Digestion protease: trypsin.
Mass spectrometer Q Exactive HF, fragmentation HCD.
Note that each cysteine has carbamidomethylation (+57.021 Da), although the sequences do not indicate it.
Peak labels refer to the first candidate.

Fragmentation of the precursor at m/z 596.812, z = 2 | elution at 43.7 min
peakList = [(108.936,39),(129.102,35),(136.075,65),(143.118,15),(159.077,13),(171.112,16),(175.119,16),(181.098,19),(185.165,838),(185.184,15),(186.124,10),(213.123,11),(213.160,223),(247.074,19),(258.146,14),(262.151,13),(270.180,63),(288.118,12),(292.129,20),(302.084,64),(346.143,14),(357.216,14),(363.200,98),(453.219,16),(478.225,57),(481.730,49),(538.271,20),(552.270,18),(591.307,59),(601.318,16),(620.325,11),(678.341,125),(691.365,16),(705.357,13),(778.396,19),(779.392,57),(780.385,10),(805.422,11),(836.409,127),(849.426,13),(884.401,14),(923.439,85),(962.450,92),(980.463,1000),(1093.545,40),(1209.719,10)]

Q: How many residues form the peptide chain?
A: Its length is 12 residues.

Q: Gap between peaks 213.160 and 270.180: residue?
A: Gap 57.020: glycine (G), residue mass 57.021.

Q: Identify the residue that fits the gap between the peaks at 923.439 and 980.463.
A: The match is glycine (G): gap 57.024, residue mass 57.021.

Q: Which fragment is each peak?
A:
980.463,y10
185.165,a2
213.160,b2
836.409,y8
678.341,y6
363.200,y3
962.450,y10-H2O
923.439,y9
270.180,b3
591.307,y5
779.392,y7
478.225,y4
481.730,y10-H2O(2+)
1093.545,y11
538.271,y11-H2O(2+)
453.219,y9-H2O(2+)
175.119,y1
171.112,IG internal
143.118,IG-CO internal
357.216,b4
258.146,IGS internal
262.151,y2
159.077,GT internal

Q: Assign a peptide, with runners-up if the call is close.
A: VIGSGTSLDTSR
P(correct): 99%
Looks chimeric with: MDVASASVESAK (2+), giving b2 247.074, b3 346.143, y6 620.325, y7 691.365, y8 778.396, y9 849.426